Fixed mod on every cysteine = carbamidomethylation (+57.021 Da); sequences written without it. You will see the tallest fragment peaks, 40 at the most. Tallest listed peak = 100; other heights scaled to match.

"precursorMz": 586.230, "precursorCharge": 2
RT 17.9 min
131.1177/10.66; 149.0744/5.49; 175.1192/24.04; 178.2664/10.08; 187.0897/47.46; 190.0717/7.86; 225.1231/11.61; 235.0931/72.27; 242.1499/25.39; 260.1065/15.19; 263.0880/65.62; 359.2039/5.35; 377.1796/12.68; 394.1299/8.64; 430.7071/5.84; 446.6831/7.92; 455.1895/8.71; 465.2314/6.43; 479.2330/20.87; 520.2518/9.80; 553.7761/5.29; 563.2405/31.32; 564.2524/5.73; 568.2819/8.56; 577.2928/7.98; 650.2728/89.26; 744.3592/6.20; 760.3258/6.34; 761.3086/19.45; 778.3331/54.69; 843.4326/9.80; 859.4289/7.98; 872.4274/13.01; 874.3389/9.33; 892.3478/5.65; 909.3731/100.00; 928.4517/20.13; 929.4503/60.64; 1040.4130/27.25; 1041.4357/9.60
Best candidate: MMMQSGESDR
ID confidence: 0.99
Lower-ranked matches: nothing close
PTMs: none
Formula: C43H74N14O18S3
Bond coverage: 7 of 9
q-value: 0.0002
Organism: Mus musculus
Observed mass: 1170.445 Da
What each peak is: y1 +R (175.1192), y3 +SD (377.1796), y5 +GE (563.2405), y6 +S (650.2728), y7 +Q (778.3331), y8 +M (909.3731), y8^2 (455.1895), y9 +M (1040.4130), b2 +MM (263.0880), b3 +M (394.1299), y7-H2O (760.3258), y7-NH3 (761.3086), y8-NH3 (892.3478), a2 (235.0931), int. MQ (260.1065)

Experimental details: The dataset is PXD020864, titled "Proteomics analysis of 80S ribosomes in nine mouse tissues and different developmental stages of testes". Sample source (organism): Mus musculus. The study profiles the protein composition of 80S monosomes purified from nine adult mouse tissues to look for tissue-specific ribosome heterogeneity. It also profiles testes at 1, 2, 3 and 4 weeks after birth to follow ribosome composition during testis development. Protease: trypsin. Instrument: Orbitrap Fusion Lumos; fragmentation: HCD.